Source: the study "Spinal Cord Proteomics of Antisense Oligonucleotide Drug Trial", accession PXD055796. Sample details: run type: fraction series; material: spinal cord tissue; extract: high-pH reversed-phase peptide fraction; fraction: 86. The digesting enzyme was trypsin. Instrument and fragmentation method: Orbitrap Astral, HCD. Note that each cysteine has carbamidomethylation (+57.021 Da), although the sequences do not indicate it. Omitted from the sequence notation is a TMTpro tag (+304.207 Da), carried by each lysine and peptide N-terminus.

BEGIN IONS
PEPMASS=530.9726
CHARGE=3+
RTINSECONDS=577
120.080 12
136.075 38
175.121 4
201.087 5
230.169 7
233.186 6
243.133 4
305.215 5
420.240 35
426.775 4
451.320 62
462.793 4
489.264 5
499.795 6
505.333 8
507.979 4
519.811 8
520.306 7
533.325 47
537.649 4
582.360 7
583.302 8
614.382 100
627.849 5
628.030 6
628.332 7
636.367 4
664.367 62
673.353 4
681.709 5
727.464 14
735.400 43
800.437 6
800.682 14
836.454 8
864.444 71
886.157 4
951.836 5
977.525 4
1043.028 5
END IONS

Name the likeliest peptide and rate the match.
1) DIMAEIYK [very strong]

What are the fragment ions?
[(136.08, "imm Y"), (201.09, "int AE"), (243.13, "int EI"), (305.22, "whole tag"), (420.24, "b1"), (451.32, "y1"), (505.33, "a2"), (533.33, "b2"), (614.38, "y2"), (636.37, "a3"), (664.37, "b3"), (727.46, "y3"), (735.40, "b4"), (864.44, "b5"), (977.53, "b6")]

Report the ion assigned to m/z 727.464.
At m/z 727.464: y3, corresponding to the last 3 residues (IYK), charge 1+.

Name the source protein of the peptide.
Cathepsin B (CTSB, P07858), residues 238 to 245.

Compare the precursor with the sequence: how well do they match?
The calculated m/z comes out at 530.9734, for an error of -1.5 ppm.